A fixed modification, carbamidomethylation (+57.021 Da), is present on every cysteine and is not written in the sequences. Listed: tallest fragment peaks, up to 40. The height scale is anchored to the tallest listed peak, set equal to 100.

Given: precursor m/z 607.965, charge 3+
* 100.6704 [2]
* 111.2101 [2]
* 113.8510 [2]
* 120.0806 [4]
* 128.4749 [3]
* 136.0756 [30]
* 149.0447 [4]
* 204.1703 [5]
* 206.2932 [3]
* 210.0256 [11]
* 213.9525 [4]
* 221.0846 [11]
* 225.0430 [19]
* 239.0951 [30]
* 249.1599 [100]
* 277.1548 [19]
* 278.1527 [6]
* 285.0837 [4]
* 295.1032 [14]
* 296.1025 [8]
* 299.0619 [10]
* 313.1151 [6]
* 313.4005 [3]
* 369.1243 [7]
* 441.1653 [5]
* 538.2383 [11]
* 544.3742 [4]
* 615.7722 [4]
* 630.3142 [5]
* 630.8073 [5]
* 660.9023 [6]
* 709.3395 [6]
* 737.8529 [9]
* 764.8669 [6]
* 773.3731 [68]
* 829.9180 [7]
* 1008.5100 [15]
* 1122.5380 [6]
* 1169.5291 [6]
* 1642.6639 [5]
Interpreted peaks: y2 = 278.1527 | y8 = 1008.5100 | y9 = 1122.5380 | y10²⁺ = 630.3142 | y12²⁺ = 709.3395 | y13²⁺ = 737.8529 | y14²⁺ = 773.3731 | y15²⁺ = 829.9180 | b2 = 277.1548 | y14-NH3²⁺ = 764.8669 | a2 = 249.1599 | imm(Y) = 136.0756
First choice: YIAGASHNPEYLEVMK, probability 99%
Elemental formula: C82H124N20O25S
Calculated mass: 1820.8767 Da
Backbone bonds with an ion: 8 of 15
Peptide ends: one end was not made by the enzyme
Order not shown by the fragments: A5-S6, P9-V14, M15-K16

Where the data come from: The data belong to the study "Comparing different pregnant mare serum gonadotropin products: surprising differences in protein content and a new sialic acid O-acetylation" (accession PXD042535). Taxon: Equus caballus. The sample: material: pregnant mare serum gonadotropin product; product: company C. Digestion was done with trypsin. Mass spectrometer used: Q Exactive.